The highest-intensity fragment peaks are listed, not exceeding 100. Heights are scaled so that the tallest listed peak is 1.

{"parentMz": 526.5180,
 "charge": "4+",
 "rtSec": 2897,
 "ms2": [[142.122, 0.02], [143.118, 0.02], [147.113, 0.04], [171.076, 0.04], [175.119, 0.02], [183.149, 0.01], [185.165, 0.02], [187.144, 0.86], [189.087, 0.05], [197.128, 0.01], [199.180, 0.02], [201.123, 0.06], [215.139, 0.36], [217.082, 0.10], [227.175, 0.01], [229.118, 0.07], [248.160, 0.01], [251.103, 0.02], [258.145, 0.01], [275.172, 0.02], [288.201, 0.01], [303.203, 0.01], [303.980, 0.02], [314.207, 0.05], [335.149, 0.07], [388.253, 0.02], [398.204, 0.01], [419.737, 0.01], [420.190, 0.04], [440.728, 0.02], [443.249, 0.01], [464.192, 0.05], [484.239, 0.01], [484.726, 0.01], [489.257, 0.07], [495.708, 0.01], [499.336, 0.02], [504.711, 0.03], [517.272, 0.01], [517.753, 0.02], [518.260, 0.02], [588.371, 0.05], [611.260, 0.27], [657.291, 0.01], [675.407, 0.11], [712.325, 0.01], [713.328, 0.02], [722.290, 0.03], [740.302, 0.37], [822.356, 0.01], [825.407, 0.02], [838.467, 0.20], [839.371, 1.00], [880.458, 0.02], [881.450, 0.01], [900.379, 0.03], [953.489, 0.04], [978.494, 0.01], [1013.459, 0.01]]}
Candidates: {"AGNREENEILPPDHLN(deam)GVK": 0.70}
Neutral mass: 2102.043 Da
Assigned peaks: 489.26 = y9++, 147.11 = y1+, 900.38 = b8+, 880.46 = y8+, 440.73 = y8++, 1013.46 = b9+, 303.20 = y3+, 657.29 = b6+

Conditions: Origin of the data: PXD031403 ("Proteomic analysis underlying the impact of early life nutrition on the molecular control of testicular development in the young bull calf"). The sample was obtained from Bos taurus. Sample conditions: material: testes parenchyma. Peptides were generated by digestion with trypsin. Which instrument and fragmentation? Q Exactive and HCD.